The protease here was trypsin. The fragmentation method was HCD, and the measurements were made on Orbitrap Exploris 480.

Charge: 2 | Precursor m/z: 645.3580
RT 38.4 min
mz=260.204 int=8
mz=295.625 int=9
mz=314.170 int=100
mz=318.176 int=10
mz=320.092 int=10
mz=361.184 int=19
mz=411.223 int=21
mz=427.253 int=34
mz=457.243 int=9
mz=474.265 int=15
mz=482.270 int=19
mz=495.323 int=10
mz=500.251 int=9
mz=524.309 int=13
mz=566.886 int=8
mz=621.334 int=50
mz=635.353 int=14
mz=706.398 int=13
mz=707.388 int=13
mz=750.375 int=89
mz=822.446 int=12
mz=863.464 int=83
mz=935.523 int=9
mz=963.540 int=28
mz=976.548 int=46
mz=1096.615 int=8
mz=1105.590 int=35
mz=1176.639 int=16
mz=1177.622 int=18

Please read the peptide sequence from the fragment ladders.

Precursor (2+) at m/z 645.3580: neutral mass 1288.701 Da.

y series, read from the C-terminus, beginning at water plus a proton (19.018):
y 361.184: +342.166 = a gap, perhaps R + W
y 474.265: +113.081 = L/I
y 621.334: +147.069 = F
y 750.375: +129.041 = E
y 863.464: +113.089 = L/I
y 976.548: +113.084 = L/I
y 1105.590: +129.042 = E
y 1176.639: +71.049 = A
Last y -> MH+ (whole peptide): 113.07 = L/I

b-ion ladder, read starting at the N-terminus, from a single proton (1.007):
b 314.170: +313.163 = a gap that this step does not resolve
b 427.253: +113.083 = L/I

Together the steps give LAELLEFL(342.166 Da), with each open stretch written as its mass. Each L may be isoleucine.

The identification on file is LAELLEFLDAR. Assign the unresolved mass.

- DAR: calculated 342.165, observed 342.166
Whole peptide: calculated 1288.703 Da, measured 1288.701.

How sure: confident, 99%
Peaks accounted for:
b3: 314.170
y3: 361.184
b4: 427.253
y4-NH3: 457.243
y4: 474.265
y5: 621.334
y6: 750.375
y7: 863.464
y8: 976.548
y9: 1105.590
y10: 1176.639